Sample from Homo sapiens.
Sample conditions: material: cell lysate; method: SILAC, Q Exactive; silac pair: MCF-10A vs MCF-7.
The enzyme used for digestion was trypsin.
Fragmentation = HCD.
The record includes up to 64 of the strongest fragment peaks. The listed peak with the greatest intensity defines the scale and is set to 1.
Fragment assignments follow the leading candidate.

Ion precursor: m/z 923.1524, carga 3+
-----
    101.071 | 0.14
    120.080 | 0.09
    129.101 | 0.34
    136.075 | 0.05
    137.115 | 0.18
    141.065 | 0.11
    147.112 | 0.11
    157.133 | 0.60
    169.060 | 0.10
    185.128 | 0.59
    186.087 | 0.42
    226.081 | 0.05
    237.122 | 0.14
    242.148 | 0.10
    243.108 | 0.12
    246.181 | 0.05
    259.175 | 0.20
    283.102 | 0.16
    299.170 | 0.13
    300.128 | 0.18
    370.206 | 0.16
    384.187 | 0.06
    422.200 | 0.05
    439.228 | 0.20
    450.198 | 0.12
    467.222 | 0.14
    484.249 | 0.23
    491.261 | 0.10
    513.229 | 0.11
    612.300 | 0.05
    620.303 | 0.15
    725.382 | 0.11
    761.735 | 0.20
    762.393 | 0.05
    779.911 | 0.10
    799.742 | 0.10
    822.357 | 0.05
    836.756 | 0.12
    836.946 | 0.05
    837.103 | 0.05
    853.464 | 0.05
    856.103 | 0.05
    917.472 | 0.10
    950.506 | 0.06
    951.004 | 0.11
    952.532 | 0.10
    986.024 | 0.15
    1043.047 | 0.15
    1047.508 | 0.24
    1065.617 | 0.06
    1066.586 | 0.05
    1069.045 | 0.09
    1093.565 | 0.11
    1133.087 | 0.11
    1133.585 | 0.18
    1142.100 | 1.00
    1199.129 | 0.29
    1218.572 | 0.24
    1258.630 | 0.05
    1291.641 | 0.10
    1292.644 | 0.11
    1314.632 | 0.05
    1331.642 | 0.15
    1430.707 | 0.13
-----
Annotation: 147.11 -> y1 | 246.18 -> y2 | 491.26 -> y4 | 620.30 -> y5 | 822.36 -> y7 | 1047.51 -> y9 | 1218.57 -> y11 | 1331.64 -> y12 | 1430.71 -> y13 | 779.91 -> y14²⁺ | 950.51 -> y17²⁺ | 986.02 -> y18²⁺ | 1043.05 -> y19²⁺ | 1093.57 -> y20²⁺ | 1142.10 -> y21²⁺ | 1199.13 -> y22²⁺ | 1291.64 -> y24²⁺ | 185.13 -> b2 | 242.15 -> b3 | 370.21 -> b4 | 484.25 -> b5 | 129.10 -> y1-H2O | 1314.63 -> y12-NH3 | 1133.09 -> y21-H2O²⁺ | 1133.59 -> y21-NH3²⁺ | 467.22 -> b5-NH3 | 157.13 -> a2 | 186.09 -> internal GQ | 243.11 -> internal QN | 299.17 -> internal LGQ | 300.13 -> internal GQN | 384.19 -> internal PTNA | 513.23 -> internal PTNAE | 101.07 -> immonium Q | 951.00 -> y17²⁺+i
Possible identities:
1. ALGQNPTNAEVLKVLGNPKSDEMNVK at M+1: 90%
Chemical formula: C118H200N34O40S
Explained intensity: 71%
Protein: Myosin light polypeptide 6 (MYL6, P60660)
Protein positions: 38-63
Species: Homo sapiens
Observed mass: 2766.435 Da (M+1 peak)
Order not shown by the fragments: A1-L2, E10-L12, G16-N17, P18-K19, S20-D21, M23-N24